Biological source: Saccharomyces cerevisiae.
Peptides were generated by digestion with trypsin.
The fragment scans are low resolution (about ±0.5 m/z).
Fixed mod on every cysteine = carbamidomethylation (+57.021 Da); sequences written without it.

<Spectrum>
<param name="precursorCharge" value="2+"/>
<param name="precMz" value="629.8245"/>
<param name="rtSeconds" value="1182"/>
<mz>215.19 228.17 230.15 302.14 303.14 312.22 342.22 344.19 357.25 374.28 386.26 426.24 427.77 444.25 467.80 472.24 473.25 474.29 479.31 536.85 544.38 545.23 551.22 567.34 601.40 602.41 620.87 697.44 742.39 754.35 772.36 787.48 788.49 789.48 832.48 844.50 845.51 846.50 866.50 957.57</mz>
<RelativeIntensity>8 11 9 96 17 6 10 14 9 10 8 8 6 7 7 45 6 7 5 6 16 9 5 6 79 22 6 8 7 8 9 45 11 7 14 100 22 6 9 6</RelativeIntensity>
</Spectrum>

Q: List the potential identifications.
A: DADLGWGGLINK (firm)

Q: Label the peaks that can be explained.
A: 374.28 y3+ +INK, 544.38 y5+ +GL, 601.40 y6+ +G, 787.48 y7+ +W, 844.50 y8+ +G, 957.57 y9+ +L, 479.31 y9++, 536.85 y10++ +D, 302.14 b3+ +DAD, 472.24 b5+ +LG, 772.36 b8+ +WGG, 357.25 y3-NH3+, 697.44 b7-H2O+, 754.35 b8-H2O+, 444.25 a5+, 620.87 p-H2O++, 473.25 b5+ isotope, 602.41 y6+ isotope, 788.49 y7+ isotope, 845.51 y8+ isotope

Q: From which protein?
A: DOCK-like protein 1 (DCK1, Q06409), residues 498 to 509.

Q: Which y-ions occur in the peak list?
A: y3, y5, y6, y7, y8, y9 and y10.

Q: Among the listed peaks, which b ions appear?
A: b3, b5 and b8.